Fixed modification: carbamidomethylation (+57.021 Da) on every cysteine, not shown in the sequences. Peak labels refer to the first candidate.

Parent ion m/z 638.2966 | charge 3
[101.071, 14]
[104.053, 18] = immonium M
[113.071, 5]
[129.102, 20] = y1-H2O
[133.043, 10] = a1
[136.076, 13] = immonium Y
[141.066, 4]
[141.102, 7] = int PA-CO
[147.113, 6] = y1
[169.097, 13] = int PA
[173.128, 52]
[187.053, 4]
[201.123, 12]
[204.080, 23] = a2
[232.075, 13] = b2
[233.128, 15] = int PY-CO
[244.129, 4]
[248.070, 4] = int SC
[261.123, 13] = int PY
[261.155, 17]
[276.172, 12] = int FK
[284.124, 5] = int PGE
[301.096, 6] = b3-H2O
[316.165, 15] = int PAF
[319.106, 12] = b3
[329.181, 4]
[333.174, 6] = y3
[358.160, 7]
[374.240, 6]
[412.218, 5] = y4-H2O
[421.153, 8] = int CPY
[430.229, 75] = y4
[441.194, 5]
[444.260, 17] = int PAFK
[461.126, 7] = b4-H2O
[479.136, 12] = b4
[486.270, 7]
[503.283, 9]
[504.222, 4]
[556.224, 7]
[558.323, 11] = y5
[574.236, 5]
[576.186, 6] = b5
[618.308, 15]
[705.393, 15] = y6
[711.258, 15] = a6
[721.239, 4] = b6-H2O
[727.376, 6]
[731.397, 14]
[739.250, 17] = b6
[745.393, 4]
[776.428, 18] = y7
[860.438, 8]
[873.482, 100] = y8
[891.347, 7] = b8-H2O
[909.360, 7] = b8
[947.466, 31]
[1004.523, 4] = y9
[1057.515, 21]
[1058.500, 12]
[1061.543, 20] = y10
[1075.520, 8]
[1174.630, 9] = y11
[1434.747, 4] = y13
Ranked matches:
#1 CASCPYLGMPAFKPGEK: 99%
Formula: C84H129N21O24S3; Calculated monoisotopic mass: 1911.8681 Da; Matched intensity: 67%; Bond coverage: 14 of 16; Observed mass: 1911.868 Da
Probably co-isolated: SLQSELDEINK/2 at m/z 638.33, with 201.123 [b2], 261.155 [y2], 329.181 [b3], 374.240 [y3], 503.283 [y4], 618.308 [y5], 731.397 [y6], 860.438 [y7], 947.466 [y8], 1075.520 [y9]

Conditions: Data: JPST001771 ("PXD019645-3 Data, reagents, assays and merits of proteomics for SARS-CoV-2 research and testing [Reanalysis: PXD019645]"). The sample: material: cells. The digesting enzyme was trypsin. Spectra were acquired on Orbitrap Fusion Lumos.